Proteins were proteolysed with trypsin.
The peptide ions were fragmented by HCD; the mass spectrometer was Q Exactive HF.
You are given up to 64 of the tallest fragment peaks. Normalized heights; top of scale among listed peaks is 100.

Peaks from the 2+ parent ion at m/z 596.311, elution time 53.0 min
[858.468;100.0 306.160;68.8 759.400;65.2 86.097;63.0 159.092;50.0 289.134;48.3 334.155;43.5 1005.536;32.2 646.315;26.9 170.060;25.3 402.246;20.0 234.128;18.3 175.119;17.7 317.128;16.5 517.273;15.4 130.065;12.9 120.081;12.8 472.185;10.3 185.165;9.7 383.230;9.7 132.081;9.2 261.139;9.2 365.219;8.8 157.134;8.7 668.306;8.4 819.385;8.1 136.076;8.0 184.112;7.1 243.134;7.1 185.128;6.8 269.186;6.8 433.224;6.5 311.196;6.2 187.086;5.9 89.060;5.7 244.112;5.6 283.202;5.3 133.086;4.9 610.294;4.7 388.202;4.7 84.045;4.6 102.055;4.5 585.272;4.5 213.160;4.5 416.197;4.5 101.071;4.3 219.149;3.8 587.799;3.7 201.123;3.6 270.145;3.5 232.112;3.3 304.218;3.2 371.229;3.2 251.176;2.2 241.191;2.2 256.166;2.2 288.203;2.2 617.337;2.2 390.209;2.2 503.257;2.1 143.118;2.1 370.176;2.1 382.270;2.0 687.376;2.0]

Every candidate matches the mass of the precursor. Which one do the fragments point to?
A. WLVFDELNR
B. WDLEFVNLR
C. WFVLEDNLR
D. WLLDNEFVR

Answer: C
The b and y ion matches total 4 for A, 4 for B, 10 for C and 2 for D.

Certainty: confident, 99%
Fragment matches:
858.468 → y7
306.160 → a2
759.400 → y6
86.097 → L/I immonium
159.092 → W immonium
334.155 → b2
1005.536 → y8
646.315 → y5
402.246 → y3
175.119 → y1
517.273 → y4
120.081 → F immonium
185.165 → int. VL-CO
243.134 → int. LE
433.224 → b3
84.045 → E-H2O immonium
102.055 → E immonium
213.160 → int. VL
587.799 → precursor-NH3(2+)
288.203 → y2